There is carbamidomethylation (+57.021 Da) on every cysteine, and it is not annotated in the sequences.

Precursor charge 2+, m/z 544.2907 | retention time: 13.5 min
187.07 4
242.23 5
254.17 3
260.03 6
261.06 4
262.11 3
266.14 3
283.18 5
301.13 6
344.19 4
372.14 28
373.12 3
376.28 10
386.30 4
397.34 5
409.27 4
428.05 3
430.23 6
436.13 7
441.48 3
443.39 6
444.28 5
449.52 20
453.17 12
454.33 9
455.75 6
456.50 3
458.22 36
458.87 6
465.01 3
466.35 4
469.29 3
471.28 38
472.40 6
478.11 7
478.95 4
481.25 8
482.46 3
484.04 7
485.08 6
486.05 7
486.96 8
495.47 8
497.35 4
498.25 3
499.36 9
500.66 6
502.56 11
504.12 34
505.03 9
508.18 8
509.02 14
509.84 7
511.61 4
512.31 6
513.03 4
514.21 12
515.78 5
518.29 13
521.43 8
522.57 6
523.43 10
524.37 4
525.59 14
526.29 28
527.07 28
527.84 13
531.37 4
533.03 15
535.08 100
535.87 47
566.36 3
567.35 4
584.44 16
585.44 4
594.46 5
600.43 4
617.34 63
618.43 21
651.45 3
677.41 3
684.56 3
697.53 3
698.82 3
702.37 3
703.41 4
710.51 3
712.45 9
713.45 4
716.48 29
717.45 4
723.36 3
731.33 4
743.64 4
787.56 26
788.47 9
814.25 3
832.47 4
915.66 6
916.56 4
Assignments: {"376.28": "y3 +NDK", "504.12": "y4 +Q", "617.34": "y5 +L", "716.48": "y6 +V", "787.56": "y7 +A", "458.22": "y8(2+) +Q", "509.02": "y9(2+) +T", "301.13": "b3 +ATQ", "372.14": "b4 +A", "471.28": "b5 +V", "584.44": "b6 +L", "712.45": "b7 +Q", "283.18": "b3-18", "453.17": "b5-18", "566.36": "b6-18", "567.35": "b6-17", "344.19": "a4", "535.08": "prec-18(2+)", "373.12": "b4 M+1", "472.40": "b5 M+1", "505.03": "y4 M+1", "585.44": "b6 M+1", "618.43": "y5 M+1", "713.45": "b7 M+1", "717.45": "y6 M+1", "788.47": "y7 M+1"}
Peptide: ATQAVLQNDK (prob. 0.99)
Modified residues: none
Chemical formula: C45H78N14O17
Bond coverage: 7 of 9
Protein's organism: Bacillus subtilis
Measured neutral mass: 1086.567 Da
Cleavage: one end was not made by the enzyme

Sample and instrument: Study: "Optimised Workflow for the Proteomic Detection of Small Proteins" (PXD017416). Sample from Bacillus subtilis subsp. subtilis str. 168. Sample details: strain: 168 trp+; material: cells (intracellular proteins); extract: Lys-C digest; method: LTQ Orbitrap Elite, CID. For these spectra the fragmentation method was CID. Fragment m/z values are accurate only to about 0.5.